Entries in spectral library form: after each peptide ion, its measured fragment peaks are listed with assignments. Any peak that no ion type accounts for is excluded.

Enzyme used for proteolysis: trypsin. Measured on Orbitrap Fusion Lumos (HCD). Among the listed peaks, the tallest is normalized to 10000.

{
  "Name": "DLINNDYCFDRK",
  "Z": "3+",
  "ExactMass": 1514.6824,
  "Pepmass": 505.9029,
  "mz": [120.080, 129.102, 130.086, 136.075, 147.112, 201.123, 229.118, 303.213, 565.309, 587.751, 651.286, 668.319, 831.382, 946.409],
  "i": [2212, 2224, 1390, 4136, 2433, 10000, 1857, 1418, 1163, 991, 967, 2106, 1736, 760],
  "ion": ["imm. F", "y1-H2O", "y1-NH3", "imm. Y", "y1", "a2", "b2", "y2", "y4", "y9++", "y5-NH3", "y5", "y6", "y7"]
}
How sure: almost certain

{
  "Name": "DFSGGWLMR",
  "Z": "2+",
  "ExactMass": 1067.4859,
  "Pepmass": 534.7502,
  "mz": [86.096, 88.039, 104.052, 120.080, 159.091, 175.118, 235.107, 245.092, 263.102, 289.133, 306.159, 332.124, 350.134, 419.243, 605.322, 662.343, 719.364, 806.396],
  "i": [1580, 285, 236, 2612, 1379, 1173, 10000, 244, 1407, 232, 582, 307, 238, 1017, 696, 1068, 2061, 4077],
  "ion": ["imm. L/I", "a1", "imm. M", "imm. F", "imm. W", "y1", "a2", "b2-H2O", "b2", "y2-NH3", "y2", "b3-H2O", "b3", "y3", "y4", "y5", "y6", "y7"]
}
How sure: almost certain

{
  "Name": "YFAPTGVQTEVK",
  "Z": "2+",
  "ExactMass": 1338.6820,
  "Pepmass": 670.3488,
  "mz": [120.080, 129.102, 130.086, 136.075, 141.102, 147.112, 169.096, 171.112, 199.107, 228.133, 246.181, 283.143, 311.138, 382.176, 422.233, 476.272, 479.764, 515.282, 604.330, 760.420, 861.467, 958.521, 1029.557],
  "i": [2097, 3181, 942, 6074, 412, 1683, 445, 534, 544, 511, 1292, 10000, 6709, 1017, 415, 648, 3337, 727, 684, 1764, 1759, 3228, 1338],
  "ion": ["imm. F", "y1-H2O", "y1-NH3", "imm. Y", "internal AP-CO", "y1", "internal AP", "internal PT-CO", "internal PT", "internal VQ", "y2", "a2", "b2", "b3", "y8-H2O++", "y4", "y9++", "y10++", "y5", "y7", "y8", "y9", "y10"]
}
How sure: almost certain

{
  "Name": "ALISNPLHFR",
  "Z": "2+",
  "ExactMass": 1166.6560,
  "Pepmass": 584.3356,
  "mz": [86.096, 110.071, 120.081, 157.133, 173.128, 175.119, 183.149, 185.128, 201.123, 202.082, 211.144, 298.212, 322.187, 335.195, 367.234, 383.703, 385.244, 392.217, 435.732, 459.246, 492.274, 548.815, 572.330, 575.823, 652.357, 669.382, 783.425, 853.433, 870.457, 983.536],
  "i": [5312, 486, 1938, 7197, 607, 1882, 1295, 7129, 1449, 629, 861, 1143, 1725, 1808, 479, 429, 446, 897, 1421, 2166, 1838, 526, 778, 635, 580, 10000, 3008, 626, 7554, 1995],
  "ion": ["imm. L/I", "imm. H", "imm. F", "a2", "internal IS-CO", "y1", "internal PL-CO", "b2", "internal IS", "internal SN", "internal PL", "b3", "y2", "y5++", "b4-H2O", "y6-NH3++", "b4", "y6++", "y7++", "y3", "y8++", "y9++", "y4", "prec-NH3++", "y5-NH3", "y5", "y6", "y7-NH3", "y7", "y8"]
}
How sure: almost certain